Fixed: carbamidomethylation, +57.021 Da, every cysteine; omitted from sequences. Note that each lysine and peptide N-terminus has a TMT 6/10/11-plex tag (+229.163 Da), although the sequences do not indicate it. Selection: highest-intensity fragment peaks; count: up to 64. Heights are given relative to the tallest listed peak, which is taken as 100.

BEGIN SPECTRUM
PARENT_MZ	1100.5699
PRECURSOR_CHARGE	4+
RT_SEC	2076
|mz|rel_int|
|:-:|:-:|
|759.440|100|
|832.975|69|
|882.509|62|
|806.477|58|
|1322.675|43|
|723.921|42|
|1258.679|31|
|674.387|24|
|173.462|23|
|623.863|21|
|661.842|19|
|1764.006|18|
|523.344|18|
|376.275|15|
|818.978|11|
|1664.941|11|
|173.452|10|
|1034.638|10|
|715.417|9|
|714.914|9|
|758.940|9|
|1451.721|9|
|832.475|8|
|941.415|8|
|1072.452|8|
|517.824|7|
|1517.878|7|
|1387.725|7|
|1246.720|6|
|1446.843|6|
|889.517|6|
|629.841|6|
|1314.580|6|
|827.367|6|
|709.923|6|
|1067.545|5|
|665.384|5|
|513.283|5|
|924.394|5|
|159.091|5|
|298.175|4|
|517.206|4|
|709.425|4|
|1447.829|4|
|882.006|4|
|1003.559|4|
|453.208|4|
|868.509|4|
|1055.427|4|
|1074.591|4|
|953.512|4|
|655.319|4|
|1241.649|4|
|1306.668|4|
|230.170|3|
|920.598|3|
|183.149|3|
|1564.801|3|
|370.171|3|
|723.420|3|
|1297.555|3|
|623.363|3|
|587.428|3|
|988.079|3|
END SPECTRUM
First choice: KIGYNPDTVAFVPISGWNGDNMLEPSANM[Oxidation]PWFK - 99%
PTMs: oxidation on M29 | Calculated mass: 4398.2426 Da | Precursor error: +1.8 ppm | Share of listed intensity explained: 82% | Bonds covered: 18 of 32 | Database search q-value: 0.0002 | Observed mass: 4398.250 Da | Residues whose order the peaks leave open: I2-Y4, P6-D7, P13-M22, P25-A27
Peak assignments: [(159.091, "W immonium"), (230.170, "intact tag"), (298.175, "int(PIS)"), (370.171, "int(PSAN)"), (376.275, "y1"), (517.206, "int(PSANM[Oxidation])"), (517.824, "b5²⁺"), (523.344, "y2"), (587.428, "b1"), (623.863, "b7²⁺"), (629.841, "y9-CH4SO²⁺"), (655.319, "int(PISGWN)"), (661.842, "y9²⁺"), (665.384, "b8-H2O²⁺"), (674.387, "b8²⁺"), (709.425, "y3"), (714.914, "b9-H2O²⁺"), (715.417, "b9-H2O²⁺ isotope"), (723.921, "b9²⁺"), (759.440, "b10²⁺"), (806.477, "y4"), (832.975, "b11²⁺"), (882.509, "b12²⁺"), (889.517, "y5-CH4SO"), (920.598, "b4"), (953.512, "y5"), (1003.559, "y6-CH4SO"), (1034.638, "b5"), (1067.545, "y6"), (1074.591, "y7-CH4SO"), (1246.720, "b7"), (1258.679, "y9-CH4SO"), (1322.675, "y9"), (1387.725, "y10-CH4SO"), (1446.843, "b9"), (1451.721, "y10"), (1517.878, "b10"), (1564.801, "y11"), (1664.941, "b11"), (1764.006, "b12")]

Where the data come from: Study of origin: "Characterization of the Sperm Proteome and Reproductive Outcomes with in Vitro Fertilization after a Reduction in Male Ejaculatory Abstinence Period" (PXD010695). The material is from Homo sapiens. Proteins were digested with trypsin. The fragmentation method was HCD, and the measurements were made on Orbitrap Fusion.